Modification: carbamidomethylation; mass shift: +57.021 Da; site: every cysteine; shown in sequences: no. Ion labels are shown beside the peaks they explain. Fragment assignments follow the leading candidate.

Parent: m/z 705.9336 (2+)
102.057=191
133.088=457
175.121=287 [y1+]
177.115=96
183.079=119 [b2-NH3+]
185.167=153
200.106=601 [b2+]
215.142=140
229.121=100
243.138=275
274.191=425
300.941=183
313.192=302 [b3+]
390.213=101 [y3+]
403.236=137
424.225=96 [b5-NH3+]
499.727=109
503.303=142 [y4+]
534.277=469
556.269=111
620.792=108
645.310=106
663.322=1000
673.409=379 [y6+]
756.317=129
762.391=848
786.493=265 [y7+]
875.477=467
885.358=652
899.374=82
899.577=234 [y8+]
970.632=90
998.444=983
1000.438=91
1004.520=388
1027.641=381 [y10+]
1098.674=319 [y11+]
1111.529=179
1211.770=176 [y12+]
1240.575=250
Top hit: AQLAGALLGILSQR (99%)
Modified residues: none; Formula: C62H111N19O18; Theoretical neutral mass: 1409.8354 Da; Precursor error: +12.2 ppm; Intensity explained: 29%; Bond coverage: 9 of 13; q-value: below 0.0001; Neutral mass: 1409.853 Da; Residues the ladder does not order: A1-Q2, G5-A6, G9-I10, S12-Q13

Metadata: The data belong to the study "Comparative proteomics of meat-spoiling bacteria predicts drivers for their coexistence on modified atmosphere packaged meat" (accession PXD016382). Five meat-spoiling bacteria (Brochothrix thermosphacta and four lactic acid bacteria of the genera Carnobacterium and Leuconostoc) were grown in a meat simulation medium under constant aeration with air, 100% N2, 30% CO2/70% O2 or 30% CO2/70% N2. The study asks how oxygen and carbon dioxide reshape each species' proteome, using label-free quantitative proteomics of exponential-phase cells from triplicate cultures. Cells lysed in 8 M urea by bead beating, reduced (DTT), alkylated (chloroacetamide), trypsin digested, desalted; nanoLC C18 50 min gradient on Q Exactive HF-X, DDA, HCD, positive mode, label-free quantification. Sample conditions: material: bacterial cells; medium: meat simulation medium; time: exponential growth phase. The peptides result from digestion with trypsin. Mass spectrometer Q Exactive HF-X, fragmentation HCD.